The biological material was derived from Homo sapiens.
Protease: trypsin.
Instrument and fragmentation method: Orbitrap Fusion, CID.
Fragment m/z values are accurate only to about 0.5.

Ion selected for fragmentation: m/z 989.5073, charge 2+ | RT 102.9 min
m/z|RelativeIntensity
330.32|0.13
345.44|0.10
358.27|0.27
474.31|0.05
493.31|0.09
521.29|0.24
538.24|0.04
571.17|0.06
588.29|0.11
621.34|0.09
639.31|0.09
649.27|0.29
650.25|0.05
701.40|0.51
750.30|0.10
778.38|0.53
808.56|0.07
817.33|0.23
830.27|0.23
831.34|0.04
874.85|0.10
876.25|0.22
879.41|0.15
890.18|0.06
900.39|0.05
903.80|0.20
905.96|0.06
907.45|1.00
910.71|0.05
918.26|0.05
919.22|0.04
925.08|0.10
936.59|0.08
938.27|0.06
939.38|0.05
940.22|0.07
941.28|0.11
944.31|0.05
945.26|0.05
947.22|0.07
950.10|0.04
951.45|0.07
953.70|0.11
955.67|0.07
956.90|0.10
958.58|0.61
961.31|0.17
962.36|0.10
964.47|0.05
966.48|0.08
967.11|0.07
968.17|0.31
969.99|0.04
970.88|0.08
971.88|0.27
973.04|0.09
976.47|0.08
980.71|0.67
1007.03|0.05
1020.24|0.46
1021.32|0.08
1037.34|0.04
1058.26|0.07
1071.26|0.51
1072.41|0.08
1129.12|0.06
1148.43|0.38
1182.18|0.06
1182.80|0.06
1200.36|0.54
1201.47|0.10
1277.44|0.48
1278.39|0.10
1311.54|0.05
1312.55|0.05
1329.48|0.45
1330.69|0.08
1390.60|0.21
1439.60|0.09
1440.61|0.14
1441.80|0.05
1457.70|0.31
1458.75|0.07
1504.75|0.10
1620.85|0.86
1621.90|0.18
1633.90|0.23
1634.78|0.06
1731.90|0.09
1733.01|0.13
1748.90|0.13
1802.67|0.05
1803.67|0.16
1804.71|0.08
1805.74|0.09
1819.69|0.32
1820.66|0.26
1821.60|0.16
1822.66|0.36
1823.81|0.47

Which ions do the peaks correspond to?
y3 = 345.44, y4 = 474.31, y5 = 588.29, y6 = 701.40, y7 = 830.27, y8 = 958.58, y9 = 1071.26, y10 = 1200.36, y11 = 1329.48, y12 = 1457.70, y13 = 1620.85, b1 = 358.27, b2 = 521.29, b3 = 649.27, b4 = 778.38, b5 = 907.45, b6 = 1020.24, b7 = 1148.43, b8 = 1277.44, b9 = 1390.60, b10 = 1504.75, b11 = 1633.90, b12 = 1733.01, b13 = 1803.67, y5-17 = 571.17, y11-18 = 1311.54, y12-18 = 1439.60, y12-17 = 1440.61, a1 = 330.32, a2 = 493.31, a3 = 621.34, a4 = 750.30, a5 = 879.41, parent-18^2 = 980.71, b3 13C = 650.25, y7 13C = 831.34, b6 13C = 1021.32, y9 13C = 1072.41, y10 13C = 1201.47, b8 13C = 1278.39, y12-17 13C = 1441.80, y12 13C = 1458.75, y13 13C = 1621.90, b11 13C = 1634.78, b13 13C = 1804.71

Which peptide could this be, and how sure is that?
[TMT6plex]-QYQEEIQELNEVAR (confidence 0.99)

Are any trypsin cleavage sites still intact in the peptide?
Zero.

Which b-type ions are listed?
b1, b2, b3, b4, b5, b6, b7, b8, b9, b10, b11, b12 and b13.

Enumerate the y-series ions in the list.
y3, y4, y5, y6, y7, y8, y9, y10, y11, y12 and y13.